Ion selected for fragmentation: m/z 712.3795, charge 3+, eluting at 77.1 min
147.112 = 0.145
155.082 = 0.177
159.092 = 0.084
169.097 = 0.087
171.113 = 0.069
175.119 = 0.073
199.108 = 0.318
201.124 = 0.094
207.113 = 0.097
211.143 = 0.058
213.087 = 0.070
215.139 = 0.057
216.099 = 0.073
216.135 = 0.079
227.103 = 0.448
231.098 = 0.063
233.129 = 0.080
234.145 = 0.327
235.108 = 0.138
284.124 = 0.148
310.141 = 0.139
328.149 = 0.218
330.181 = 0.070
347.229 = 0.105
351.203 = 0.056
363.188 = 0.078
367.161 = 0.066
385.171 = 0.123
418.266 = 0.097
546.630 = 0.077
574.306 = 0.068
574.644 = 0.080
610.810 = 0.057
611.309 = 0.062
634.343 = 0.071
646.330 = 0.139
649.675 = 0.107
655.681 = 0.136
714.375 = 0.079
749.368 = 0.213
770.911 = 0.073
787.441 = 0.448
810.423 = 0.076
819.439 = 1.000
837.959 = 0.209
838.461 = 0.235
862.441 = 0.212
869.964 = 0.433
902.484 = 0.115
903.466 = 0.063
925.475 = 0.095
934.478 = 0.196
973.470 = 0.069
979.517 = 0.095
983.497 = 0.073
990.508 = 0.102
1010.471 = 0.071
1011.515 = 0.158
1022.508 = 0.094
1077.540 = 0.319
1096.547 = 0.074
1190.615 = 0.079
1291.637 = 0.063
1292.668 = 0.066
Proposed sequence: LGPETPLAM(ox)DRFPYLALSK
Match probability: 99%
Next best: none in contention
Elemental formula: C98H155N23O28S
Theoretical neutral mass: 2134.1133 Da
Mass error: +1.6 ppm
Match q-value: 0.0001
Observed mass: 2134.117 Da
Order not shown by the fragments: A8-L15
Peak identities: 147.112 [y1], 171.113 [b2], 201.124 [y4-NH3++], 216.135 [y2-H2O], 234.145 [y2], 284.124 [GPE internal], 310.141 [PET-H2O internal], 328.149 [PET internal], 347.229 [y3], 385.171 [GPET internal], 418.266 [y4], 655.681 [y17+++], 714.375 [y12++], 770.911 [y13++], 787.441 [y14-CH4SO++], 819.439 [y14++], 837.959 [y15-CH4SO++], 838.461 [y15-CH4SO++ isotope], 869.964 [y15++], 902.484 [y16-CH4SO++], 925.475 [y16-H2O++], 934.478 [y16++], 979.517 [y18-CH4SO++], 1011.515 [y18++]

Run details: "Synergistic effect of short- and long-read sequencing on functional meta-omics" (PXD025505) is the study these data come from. Conditions of this sample: organism: human gut metagenome; material: feces; clinical group: healthy; extract: protein fraction from sequential DNA/RNA/protein extraction, in-gel tryptic digest. The protein sample was treated with trypsin for digestion. The measurements were made on Q Exactive HF.